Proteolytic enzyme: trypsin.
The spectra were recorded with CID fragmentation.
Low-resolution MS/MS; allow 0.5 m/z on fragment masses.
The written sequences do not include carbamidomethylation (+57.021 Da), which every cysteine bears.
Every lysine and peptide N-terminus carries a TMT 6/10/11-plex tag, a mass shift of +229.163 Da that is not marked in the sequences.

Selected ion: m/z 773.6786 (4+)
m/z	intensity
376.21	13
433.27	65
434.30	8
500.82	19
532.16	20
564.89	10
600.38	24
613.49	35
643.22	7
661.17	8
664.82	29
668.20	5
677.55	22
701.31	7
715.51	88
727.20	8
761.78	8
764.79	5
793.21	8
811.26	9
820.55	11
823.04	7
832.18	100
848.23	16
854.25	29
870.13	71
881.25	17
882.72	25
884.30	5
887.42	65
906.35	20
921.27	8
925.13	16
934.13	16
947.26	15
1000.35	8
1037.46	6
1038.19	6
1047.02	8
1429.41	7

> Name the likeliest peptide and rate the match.
GSGLVGALDEAETPLVQPQPELEVGK
Probability: 99%

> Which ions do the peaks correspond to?
y(1) 376.21; y(2) 433.27; y(2) isotope 434.30; y(7)++ 500.82; y(3) 532.16; y(8)++ or b(10)++ 564.89; b(11)++ 600.38; y(9)++ 613.49; y(4) 661.17; b(12)++ 664.82; y(10)++ 677.55; b(13)++ 715.51; y(11)++ 727.20; b(15)++ 820.55; y(13)-H2O++ 823.04; y(13)++ 832.18; b(16)++ 870.13; y(14)++ 882.72; b(8) 884.30; b(17)-H2O++ 925.13; b(17)++ 934.13; y(15)++ 947.26; y(7) 1000.35; b(19)-H2O++ 1037.46; y(17)++ or b(19)++ 1047.02

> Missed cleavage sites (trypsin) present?
No missed sites.

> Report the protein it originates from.
Voltage-dependent R-type calcium channel subunit alpha-1E (Cacna1e, Q61290), residues 994 to 1019.

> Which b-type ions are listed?
b8, b11, b12, b13, b15, b16 and b17.

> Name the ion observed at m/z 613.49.
m/z 613.49 is y(9)++: the last 9 residues (PQPELEVGK), charge 2+.